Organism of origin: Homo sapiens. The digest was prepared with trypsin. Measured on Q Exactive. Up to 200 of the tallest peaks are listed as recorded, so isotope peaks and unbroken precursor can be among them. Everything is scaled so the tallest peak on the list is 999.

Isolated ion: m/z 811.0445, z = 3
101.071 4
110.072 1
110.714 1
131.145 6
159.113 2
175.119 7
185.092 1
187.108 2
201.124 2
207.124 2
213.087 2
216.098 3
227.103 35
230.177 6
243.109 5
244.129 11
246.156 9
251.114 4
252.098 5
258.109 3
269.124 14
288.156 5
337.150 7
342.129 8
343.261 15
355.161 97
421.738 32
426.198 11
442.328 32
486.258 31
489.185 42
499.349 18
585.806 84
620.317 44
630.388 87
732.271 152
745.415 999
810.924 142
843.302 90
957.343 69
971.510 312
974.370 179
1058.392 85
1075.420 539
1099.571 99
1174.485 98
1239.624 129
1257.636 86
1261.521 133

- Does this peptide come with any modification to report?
  Yes, modified as follows: a TMT 6/10/11-plex tag on the N-terminus and phosphorylation on Y17.

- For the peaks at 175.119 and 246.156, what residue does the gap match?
  The match is alanine (A): gap 71.037, residue mass 71.037.

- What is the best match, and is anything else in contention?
  (tmt)-LVGMDPEQASVTNQNEY(ph)AR (99%)

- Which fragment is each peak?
  745.415 is b5, 1075.420 is y8, 971.510 is b7, 974.370 is y7, 732.271 is y5, 1261.521 is y10, 1239.624 is b10-H2O, 1099.571 is b8, 1174.485 is y9, 355.161 is internal PEQ, 843.302 is y6-NH3, 630.388 is b4, 1257.636 is b10, 1058.392 is y8-NH3, 957.343 is y7-NH3, 489.185 is y3, 227.103 is internal PE, 442.328 is b2, 499.349 is b3, 343.261 is b1, 426.198 is internal PEQA, 246.156 is y2, 342.129 is internal DPE, 175.119 is y1, 337.150 is internal PEQ-H2O, 131.145 is reporter, 288.156 is internal SVT, 243.109 is internal NQ, 101.071 is imm(Q), 258.109 is internal EQ, 216.098 is internal TN, 201.124 is internal VT, 213.087 is internal DP, 187.108 is internal SV, 159.113 is internal SV-CO, 185.092 is internal DP-CO